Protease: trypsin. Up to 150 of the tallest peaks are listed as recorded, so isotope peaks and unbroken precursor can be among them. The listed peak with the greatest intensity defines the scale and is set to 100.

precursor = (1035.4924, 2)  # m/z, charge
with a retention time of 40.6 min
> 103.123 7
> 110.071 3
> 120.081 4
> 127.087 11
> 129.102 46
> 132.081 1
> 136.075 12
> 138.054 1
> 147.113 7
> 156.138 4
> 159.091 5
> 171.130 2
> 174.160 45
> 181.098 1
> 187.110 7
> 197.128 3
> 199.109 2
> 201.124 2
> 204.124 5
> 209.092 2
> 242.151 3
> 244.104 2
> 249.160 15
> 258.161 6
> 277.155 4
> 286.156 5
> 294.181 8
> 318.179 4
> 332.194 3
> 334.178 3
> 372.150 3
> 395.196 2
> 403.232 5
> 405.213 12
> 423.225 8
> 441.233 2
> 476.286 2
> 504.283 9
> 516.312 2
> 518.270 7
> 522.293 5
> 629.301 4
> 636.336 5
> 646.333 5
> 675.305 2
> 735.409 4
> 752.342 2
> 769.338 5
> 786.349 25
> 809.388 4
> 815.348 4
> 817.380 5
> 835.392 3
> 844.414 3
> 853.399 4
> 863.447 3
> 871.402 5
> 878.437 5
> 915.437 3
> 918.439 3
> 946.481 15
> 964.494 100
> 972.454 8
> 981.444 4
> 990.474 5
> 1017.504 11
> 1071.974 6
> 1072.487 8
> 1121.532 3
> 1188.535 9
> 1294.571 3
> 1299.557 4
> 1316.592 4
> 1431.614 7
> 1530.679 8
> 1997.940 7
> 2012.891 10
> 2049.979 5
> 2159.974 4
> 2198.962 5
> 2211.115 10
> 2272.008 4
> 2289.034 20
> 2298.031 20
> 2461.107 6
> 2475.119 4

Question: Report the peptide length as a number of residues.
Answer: Its length is 17 residues.

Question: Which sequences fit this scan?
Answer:
#1 EPLTVVDQDTYYQWQGK, probability 0.99

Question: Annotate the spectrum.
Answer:
* 129.102 = y1-H2O
* 136.075 = Imm-Y
* 147.113 = y1
* 159.091 = Imm-W
* 187.110 = y2-NH3
* 199.109 = a2
* 209.092 = b2-H2O
* 332.194 = y3
* 423.225 = b4-H2O
* 441.233 = b4
* 518.270 = y4
* 522.293 = b5-H2O
* 629.301 = y5-NH3
* 646.333 = y5
* 809.388 = y6
* 972.454 = y7
* 1188.535 = y9
* 1299.557 = y10-NH3
* 1316.592 = y10
* 1431.614 = y11
* 1530.679 = y12

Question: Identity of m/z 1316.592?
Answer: The peak at m/z 1316.592 is assigned to y10, which represents the last 10 residues (QDTYYQWQGK), charge 1+.

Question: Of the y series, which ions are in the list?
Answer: y1, y3, y4, y5, y6, y7, y9, y10, y11 and y12.